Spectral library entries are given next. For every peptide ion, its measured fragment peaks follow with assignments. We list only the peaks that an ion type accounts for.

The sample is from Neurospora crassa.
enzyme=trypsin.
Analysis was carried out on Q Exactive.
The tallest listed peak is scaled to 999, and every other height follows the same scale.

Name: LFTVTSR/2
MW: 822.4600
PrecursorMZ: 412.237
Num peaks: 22
112.087 32 Imm-R-NH3
120.081 999 Imm-F
157.109 19 y1-H2O
158.093 127 y1-NH3
173.129 116 int. TV-CO
175.119 295 y1
183.113 54 int. TV-H2O
189.087 56 int. TS
201.124 58 int. TV
221.128 22 int. FT-CO
233.165 358 a2
245.124 72 y2-NH3
249.124 25 int. FT
261.160 82 b2
262.151 27 y2
346.172 93 y3-NH3
346.691 20 y6-H2O 2+
363.200 168 y3
462.268 151 y4
563.316 630 y5
692.376 155 y6-H2O
710.385 140 y6
How sure: 0.99

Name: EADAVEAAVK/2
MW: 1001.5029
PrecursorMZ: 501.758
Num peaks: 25
102.055 299 a1
129.103 702 y1-H2O
130.087 301 y1-NH3
147.114 485 y1
159.077 227 int. AD-CO
173.093 484 a2
183.077 473 b2-H2O
187.072 124 int. AD
201.088 88 b2
229.119 98 int. VE
246.181 439 y2
254.115 59 int. EAA-H2O
272.124 401 int. EAA
298.104 734 b3-H2O
300.157 114 int. AVE
317.219 260 y3
369.140 348 b4-H2O
371.192 345 int. AVEA
388.256 319 y4
468.210 64 b5-H2O
499.286 129 y5-H2O
517.300 999 y5
616.368 455 y6
687.401 94 y7
802.426 120 y8
How sure: 0.99

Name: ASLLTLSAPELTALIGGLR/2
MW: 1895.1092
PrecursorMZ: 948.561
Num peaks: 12
175.119 160 y1
228.135 198 int. IGG
254.151 326 b3-H2O
272.161 123 b3
341.219 90 int. LIGG
402.246 109 y4
468.284 115 b5-H2O
913.587 88 y9
1139.682 999 y11
1210.726 192 y12
1297.750 385 y13
1410.825 117 y14
How sure: 0.99

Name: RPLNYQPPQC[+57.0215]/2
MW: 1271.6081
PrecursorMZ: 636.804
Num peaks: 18
101.072 95 Imm-Q
133.043 77 Imm-C(cam)
136.076 130 Imm-Y
179.049 335 y1
289.097 135 y2-H2O
290.081 229 y2-NH3
323.172 182 int. QPP
387.133 68 y3-NH3
404.161 424 y3
481.290 180 b4
501.214 860 y4
616.362 170 a5
644.354 318 b5
744.418 691 a6
754.402 60 b6-H2O
755.389 118 b6-NH3
772.414 999 b6
1094.571 70 b9
How sure: 0.90